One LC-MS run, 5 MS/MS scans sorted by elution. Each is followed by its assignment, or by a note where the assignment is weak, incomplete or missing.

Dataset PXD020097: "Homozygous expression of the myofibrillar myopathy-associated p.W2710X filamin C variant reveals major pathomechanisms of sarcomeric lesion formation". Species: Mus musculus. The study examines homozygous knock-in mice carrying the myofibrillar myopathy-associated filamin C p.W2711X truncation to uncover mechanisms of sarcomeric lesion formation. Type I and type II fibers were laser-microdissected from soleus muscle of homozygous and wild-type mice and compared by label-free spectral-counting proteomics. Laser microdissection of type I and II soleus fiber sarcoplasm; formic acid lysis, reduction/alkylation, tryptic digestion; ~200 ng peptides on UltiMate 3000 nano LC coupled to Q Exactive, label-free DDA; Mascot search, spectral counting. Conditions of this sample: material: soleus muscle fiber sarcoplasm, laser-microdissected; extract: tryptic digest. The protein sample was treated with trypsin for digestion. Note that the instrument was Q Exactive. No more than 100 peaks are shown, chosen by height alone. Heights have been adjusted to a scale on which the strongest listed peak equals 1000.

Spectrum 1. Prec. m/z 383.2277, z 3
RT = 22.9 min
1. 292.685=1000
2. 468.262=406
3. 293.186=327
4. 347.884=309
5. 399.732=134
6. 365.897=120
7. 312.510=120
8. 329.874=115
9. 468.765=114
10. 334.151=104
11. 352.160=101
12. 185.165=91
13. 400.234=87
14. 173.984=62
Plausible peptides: {"LVHVDK(+27.99)RPR": 0.35, "something else": 0.65}
Fragment annotation: 185.165 a2, 292.685 y4++, 293.186 y4++ isotope, 312.510 y7+++, 352.160 HVD internal, 399.732 y6++, 400.234 y6++ isotope, 468.262 y7++, 468.765 y7++ isotope

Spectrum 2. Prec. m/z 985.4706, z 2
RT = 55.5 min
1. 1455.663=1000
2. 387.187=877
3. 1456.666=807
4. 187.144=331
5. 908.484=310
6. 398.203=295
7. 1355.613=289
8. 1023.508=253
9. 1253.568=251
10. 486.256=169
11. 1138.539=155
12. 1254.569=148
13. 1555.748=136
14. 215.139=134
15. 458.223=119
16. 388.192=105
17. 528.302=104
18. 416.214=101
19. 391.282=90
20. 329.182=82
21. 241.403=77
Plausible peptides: {"TINSVTTDDDAEYTVVAR": 0.90}
Modified residues: none; Molecular formula: C82H132N22O34; Share of listed intensity explained: 66%; Cleavages seen: 8 of 17; Source protein: Titin (Ttn, A2ASS6); Protein positions: 33539-33556
Fragment annotation: 187.144 a2, 215.139 b2, 329.182 b3, 398.203 b4-H2O, 416.214 b4, 908.484 y8, 1023.508 y9, 1138.539 y10, 1253.568 y11, 1254.569 y11 isotope, 1455.663 y13, 1456.666 y13 isotope

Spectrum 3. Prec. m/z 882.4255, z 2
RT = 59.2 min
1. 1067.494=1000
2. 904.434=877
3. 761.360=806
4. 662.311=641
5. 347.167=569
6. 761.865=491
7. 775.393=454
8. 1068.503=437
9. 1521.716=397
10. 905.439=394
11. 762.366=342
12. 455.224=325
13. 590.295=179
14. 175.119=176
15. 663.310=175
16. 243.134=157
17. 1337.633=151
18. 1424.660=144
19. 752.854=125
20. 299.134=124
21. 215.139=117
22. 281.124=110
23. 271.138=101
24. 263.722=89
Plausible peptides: {"LEPSNK(+27.99)YEISIDGDR": 0.90}
Modified residues: formylation on K6; Molecular formula: C75H118N20O29; Share of listed intensity explained: 97%; Cleavages seen: 9 of 14; Source protein: Titin (Ttn, A2ASS6); Protein positions: 9585-9599
Fragment annotation: 175.119 y1, 215.139 a2, 243.134 b2, 271.138 NK(+27.99) internal, 281.124 PSN-H2O internal, 299.134 PSN internal, 347.167 y3, 455.224 PSNK(+27.99) internal, 662.311 y6, 663.310 y6 isotope, 752.854 y13-NH3++, 761.360 y13++, 761.865 y13++ isotope, 762.366 y13++ 2nd isotope, 775.393 y7, 904.434 y8, 905.439 y8 isotope, 1067.494 y9, 1068.503 y9 isotope, 1337.633 y11, 1424.660 y12, 1521.716 y13

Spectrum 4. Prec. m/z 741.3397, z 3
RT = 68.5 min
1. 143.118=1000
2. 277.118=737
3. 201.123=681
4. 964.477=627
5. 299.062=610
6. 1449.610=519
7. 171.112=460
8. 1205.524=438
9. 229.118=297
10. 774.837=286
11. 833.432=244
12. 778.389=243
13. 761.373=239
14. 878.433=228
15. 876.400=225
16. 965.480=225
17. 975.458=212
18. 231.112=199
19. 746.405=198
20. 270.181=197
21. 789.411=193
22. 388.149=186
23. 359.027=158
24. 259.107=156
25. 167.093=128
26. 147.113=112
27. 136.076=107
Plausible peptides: {"AVVEFEVNEDDVDAH(+57.02)WYK": 0.35, "something else": 0.65}
Fragment annotation: 136.076 imm(Y), 143.118 a2, 147.113 y1, 171.112 b2, 270.181 b3, 761.373 y5, 876.400 y6, 1205.524 y9

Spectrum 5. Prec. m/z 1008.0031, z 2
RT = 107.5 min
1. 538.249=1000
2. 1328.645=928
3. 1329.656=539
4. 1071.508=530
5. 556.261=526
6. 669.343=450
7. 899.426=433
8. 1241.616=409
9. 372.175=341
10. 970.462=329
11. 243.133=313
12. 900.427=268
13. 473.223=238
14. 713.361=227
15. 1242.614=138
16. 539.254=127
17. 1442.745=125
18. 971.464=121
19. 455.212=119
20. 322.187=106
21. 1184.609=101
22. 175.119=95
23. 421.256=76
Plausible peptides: {"(+27.99)-TLETTISGLTAGEEYVFR": 0.85, "T(+27.99)LETTISGLTAGEEYVFR": 0.05}
Modified residues: formylation on the N-terminus; Molecular formula: C89H139N21O32; Share of listed intensity explained: 82%; Cleavages seen: 12 of 17; Source protein: Titin (Ttn, A2ASS6); Protein positions: 27139-27156
Fragment annotation, taking the likeliest candidate: 175.119 y1, 243.133 b2, 322.187 y2, 372.175 b3, 421.256 y3, 455.212 b4-H2O, 473.223 b4, 556.261 b5-H2O, 669.343 b6-H2O, 713.361 y5, 899.426 y7, 900.427 y7 isotope, 970.462 y8, 971.464 y8 isotope, 1071.508 y9, 1241.616 y11, 1242.614 y11 isotope, 1328.645 y12, 1329.656 y12 isotope